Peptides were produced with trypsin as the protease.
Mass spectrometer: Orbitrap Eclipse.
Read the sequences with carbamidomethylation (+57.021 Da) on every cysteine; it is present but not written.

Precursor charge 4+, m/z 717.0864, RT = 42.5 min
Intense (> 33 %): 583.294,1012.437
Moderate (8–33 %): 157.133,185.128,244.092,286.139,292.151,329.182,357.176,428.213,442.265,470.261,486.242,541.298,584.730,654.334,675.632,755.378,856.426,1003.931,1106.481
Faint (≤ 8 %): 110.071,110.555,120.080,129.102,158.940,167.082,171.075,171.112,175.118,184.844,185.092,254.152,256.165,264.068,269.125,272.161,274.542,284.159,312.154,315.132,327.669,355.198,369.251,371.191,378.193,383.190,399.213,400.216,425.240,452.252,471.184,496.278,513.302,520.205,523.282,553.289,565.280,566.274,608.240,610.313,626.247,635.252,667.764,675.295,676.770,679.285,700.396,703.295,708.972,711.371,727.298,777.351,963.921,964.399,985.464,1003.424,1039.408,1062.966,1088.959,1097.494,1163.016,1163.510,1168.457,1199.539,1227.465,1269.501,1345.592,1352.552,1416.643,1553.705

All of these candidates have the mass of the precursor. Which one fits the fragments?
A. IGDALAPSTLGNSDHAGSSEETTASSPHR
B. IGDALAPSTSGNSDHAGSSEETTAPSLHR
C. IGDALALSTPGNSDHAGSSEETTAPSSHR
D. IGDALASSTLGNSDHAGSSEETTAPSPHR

C
Matches among the b and y ions: 20 for A, 7 for B, 27 for C and 7 for D.

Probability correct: 99%
Assigned peaks:
| m/z | ion |
|---|---|
| 110.07 | imm. H |
| 157.13 | internal-AL-CO |
| 167.08 | internal-PS-H2O |
| 171.11 | b2 |
| 175.12 | y1 |
| 185.09 | internal-PS |
| 185.13 | internal-AL |
| 244.09 | internal-GDA |
| 254.15 | internal-ALS-H2O |
| 256.17 | internal-ALA |
| 269.13 | internal-PGN |
| 272.16 | internal-ALS |
| 286.14 | b3 |
| 292.15 | y5 2+ |
| 327.67 | y6 2+ |
| 329.18 | a4 |
| 357.18 | b4 |
| 369.25 | internal-ALAL |
| 371.19 | internal-DALA |
| 378.19 | y7 2+ |
| 399.21 | y3 |
| 442.27 | a5 |
| 452.25 | b5-H2O |
| 470.26 | b5 |
| 471.18 | internal-PGNSD |
| 486.24 | y4 |
| 513.30 | a6 |
| 523.28 | b6-H2O |
| 541.30 | b6 |
| 565.28 | y5-H2O |
| 566.27 | y5-NH3 |
| 583.29 | y5 |
| 608.24 | internal-PGNSDH |
| 654.33 | y6 |
| 675.30 | y20 3+ |
| 675.63 | y20 3+ 13C |
| 708.97 | y21 3+ |
| 755.38 | y7 |
| 777.35 | y15 2+ |
| 856.43 | y8 |
| 963.92 | y19 2+ |
| 985.46 | y9 |
| 1003.42 | y20-H2O 2+ |
| 1003.93 | y20-NH3 2+ |
| 1012.44 | y20 2+ |
| 1062.97 | y21 2+ |
| 1097.49 | y10-NH3 |
| 1106.48 | y22 2+ |
| 1163.02 | y23 2+ |
| 1163.51 | y23 2+ 13C |
| 1345.59 | y13 |
| 1416.64 | y14 |
| 1553.71 | y15 |